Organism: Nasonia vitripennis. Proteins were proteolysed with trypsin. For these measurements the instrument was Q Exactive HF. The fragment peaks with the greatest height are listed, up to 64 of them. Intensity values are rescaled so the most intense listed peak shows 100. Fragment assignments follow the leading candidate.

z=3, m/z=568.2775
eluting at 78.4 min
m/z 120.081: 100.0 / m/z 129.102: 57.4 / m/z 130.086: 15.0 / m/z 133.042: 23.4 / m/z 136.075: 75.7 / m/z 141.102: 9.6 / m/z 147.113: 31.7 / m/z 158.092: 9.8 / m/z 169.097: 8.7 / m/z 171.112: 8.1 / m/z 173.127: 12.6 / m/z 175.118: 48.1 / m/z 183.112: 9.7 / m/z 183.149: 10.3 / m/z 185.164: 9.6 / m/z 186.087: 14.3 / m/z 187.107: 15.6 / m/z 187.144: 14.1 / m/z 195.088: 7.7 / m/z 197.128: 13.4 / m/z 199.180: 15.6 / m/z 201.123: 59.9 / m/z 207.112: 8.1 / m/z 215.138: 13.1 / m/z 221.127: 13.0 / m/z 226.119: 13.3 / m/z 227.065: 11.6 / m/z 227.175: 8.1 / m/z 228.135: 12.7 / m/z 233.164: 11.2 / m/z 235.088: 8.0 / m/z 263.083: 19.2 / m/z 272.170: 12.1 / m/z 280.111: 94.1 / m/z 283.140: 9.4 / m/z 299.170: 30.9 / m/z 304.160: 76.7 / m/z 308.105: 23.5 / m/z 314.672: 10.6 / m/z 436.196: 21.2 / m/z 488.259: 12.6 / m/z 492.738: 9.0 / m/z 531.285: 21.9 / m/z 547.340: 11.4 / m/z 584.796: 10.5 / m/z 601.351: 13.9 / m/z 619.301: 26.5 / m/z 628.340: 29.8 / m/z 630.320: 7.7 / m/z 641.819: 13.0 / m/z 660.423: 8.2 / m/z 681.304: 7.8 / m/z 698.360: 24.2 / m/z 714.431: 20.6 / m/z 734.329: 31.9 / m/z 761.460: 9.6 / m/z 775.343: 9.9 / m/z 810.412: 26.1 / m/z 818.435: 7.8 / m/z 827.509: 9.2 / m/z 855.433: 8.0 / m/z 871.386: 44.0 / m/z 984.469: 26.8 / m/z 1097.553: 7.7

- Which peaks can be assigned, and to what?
  120.081 → imm F
280.111 → a2
304.160 → y2
201.123 → internal SI
175.118 → y1
871.386 → y7
734.329 → y6
299.170 → internal LNA
984.469 → y8
619.301 → y5
698.360 → y12++
308.105 → b2
133.042 → a1
436.196 → y7++
199.180 → internal LL-CO
186.087 → internal NA
641.819 → y11++
228.135 → internal LN
173.127 → internal SI-CO
584.796 → y10++
158.092 → y1-NH3
183.112 → internal SI-H2O
492.738 → y8++
227.175 → internal LL
1097.553 → y9

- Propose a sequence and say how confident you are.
  C[Carbamidomethyl]FLNALLHDSIDER
Probability correct: 99%
Lower-ranked matches: none found

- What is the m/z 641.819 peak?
  The peak at m/z 641.819 comes from y11++, that is, the last 11 residues (NALLHDSIDER), charge 2+.

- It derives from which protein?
  Proteasome activator complex subunit 4 (A0A7M7J081), residues 1193 to 1206.

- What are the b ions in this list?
  b2.

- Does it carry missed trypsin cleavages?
  Zero.